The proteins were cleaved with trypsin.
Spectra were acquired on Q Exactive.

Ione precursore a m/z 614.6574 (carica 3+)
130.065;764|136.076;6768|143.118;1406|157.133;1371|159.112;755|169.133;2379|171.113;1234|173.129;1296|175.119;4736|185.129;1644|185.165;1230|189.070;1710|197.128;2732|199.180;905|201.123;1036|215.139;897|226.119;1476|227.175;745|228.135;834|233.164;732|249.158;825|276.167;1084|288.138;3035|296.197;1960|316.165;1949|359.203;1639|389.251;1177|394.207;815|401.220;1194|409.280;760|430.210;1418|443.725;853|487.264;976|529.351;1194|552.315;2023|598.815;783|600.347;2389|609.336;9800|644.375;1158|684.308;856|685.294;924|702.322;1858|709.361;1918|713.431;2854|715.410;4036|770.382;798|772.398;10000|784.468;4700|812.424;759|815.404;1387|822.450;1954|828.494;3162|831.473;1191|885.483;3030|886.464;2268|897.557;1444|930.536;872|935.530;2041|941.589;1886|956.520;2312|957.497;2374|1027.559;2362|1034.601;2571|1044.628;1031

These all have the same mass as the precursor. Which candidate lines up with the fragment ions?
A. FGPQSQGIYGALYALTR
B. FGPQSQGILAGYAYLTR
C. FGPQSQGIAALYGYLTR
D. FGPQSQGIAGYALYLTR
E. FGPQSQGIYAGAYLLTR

Result: C, FGPQSQGIAALYGYLTR. b and y ions with a match: 7 for A, 8 for B, 12 for C, 9 for D and 7 for E.

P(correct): 0.99
Identified fragments: 772.398: y6; 609.336: y5; 136.076: imm(Y); 175.119: y1; 885.483: y7; 197.128: internal-LT-H2O; 1027.559: y9; 956.520: y8; 552.315: y4; 702.322: b7; 185.129: internal-IA; 226.119: internal-PQ; 430.210: b4; 143.118: internal-GI-CO; 815.404: b8; 157.133: internal-IA-CO; 171.113: internal-GI; 389.251: y3; 276.167: y2; 685.294: b7-NH3; 215.139: internal-LT; 684.308: b7-H2O
Further peaks fit a co-eluting peptide: MGVLLADVAARL/2 at m/z 614.86, with 189.070: b2; 288.138: b3; 401.220: b4; 644.375: y6; 715.410: y7; 828.494: y8